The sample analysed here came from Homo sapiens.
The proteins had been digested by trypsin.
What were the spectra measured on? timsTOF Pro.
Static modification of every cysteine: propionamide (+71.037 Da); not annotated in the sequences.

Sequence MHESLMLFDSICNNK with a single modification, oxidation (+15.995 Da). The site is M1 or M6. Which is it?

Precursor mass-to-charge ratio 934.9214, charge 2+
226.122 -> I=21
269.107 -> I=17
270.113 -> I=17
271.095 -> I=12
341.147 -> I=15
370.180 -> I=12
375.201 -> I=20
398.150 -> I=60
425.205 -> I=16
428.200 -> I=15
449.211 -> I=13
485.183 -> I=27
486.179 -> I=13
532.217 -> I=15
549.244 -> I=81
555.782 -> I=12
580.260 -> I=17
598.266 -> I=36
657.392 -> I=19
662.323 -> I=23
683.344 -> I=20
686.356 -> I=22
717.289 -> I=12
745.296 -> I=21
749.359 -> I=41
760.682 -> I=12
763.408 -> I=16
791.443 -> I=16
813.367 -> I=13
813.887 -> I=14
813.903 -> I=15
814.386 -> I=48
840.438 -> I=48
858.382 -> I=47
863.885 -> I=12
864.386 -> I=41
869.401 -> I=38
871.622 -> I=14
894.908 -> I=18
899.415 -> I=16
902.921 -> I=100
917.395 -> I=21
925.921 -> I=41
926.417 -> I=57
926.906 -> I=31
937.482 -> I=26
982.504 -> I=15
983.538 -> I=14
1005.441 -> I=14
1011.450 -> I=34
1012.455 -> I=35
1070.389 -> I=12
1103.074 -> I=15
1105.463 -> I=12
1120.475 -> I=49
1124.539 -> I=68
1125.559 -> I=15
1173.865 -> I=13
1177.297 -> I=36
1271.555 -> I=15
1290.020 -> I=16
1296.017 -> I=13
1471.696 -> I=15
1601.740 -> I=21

A modification at M6 accounts for b3 at 398.150, b5 at 598.266 and y14++ at 869.401, whereas one at M1 does not. M6 is the site: MHESLM[Oxidation]LFDSICNNK.

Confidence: near certain, 99%
Fragment ions: y3 +NNK (375.201) | y4 +C (549.244) | y5 +I (662.323) | y6 +S (749.359) | y7 +D (864.386) | y8 +F (1011.450) | y9 +L (1124.539) | y10 +M[Oxidation] (1271.555) | y12 +SL (1471.696) | y14++ +HE (869.401) | b2 +MH (269.107) | b3 +E (398.150) | b4 +S (485.183) | b5 +L (598.266) | b6 +M[Oxidation] (745.296) | b7 +L (858.382) | b8 +F (1005.441) | b9 +D (1120.475) | y4-NH3 (532.217) | b5-H2O (580.260) | p-CH4SO++ (902.921) | p-H2O++ (925.921) | p-NH3++ (926.417) | y8 isotope (1012.455)